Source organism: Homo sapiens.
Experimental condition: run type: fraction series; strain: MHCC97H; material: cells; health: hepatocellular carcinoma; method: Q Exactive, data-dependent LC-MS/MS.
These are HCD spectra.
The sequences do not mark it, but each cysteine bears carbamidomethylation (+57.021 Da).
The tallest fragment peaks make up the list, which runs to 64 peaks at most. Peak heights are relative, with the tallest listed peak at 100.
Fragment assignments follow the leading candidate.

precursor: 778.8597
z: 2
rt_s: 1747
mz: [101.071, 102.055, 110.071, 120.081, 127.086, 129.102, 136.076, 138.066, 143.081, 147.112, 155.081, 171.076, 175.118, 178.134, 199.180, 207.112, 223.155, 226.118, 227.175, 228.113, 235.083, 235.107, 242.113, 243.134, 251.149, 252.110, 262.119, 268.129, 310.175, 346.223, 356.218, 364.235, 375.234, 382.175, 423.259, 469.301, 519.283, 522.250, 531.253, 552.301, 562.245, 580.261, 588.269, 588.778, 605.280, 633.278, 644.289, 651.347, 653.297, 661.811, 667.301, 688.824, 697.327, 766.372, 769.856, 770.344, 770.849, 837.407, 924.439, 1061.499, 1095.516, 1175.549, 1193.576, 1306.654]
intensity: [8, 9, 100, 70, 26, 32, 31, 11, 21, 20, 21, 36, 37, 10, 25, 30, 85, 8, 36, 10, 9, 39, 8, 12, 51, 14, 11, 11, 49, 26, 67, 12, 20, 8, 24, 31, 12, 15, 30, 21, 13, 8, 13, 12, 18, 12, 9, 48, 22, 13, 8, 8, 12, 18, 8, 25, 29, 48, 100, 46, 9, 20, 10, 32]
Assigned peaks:
924.439  y8
110.071  imm H
120.081  imm F
837.407  y7
651.347  y5
1061.499  y9
235.107  b2
175.118  y1
136.076  imm Y
207.112  a2
531.253  y9++
770.849  parent-NH3++ 13C
770.344  parent-NH3++
653.297  y11-NH3++
1175.549  y10
375.234  y3
605.280  a5
766.372  y6
522.250  y9-H2O++
252.110  internal NH
661.811  y11++
588.269  y10++
697.327  y12++
633.278  b5
262.119  internal FN
102.055  imm E
382.175  b3
769.856  parent-H2O++
Candidates, best first:
  YAFNHSADFETVR: 0.99
Modifications: none; Formula: C70H97N19O22; Share of listed intensity explained: 52%; Precursor neutral mass: 1555.705 Da; Order not shown by the fragments: F9-E10, T11-V12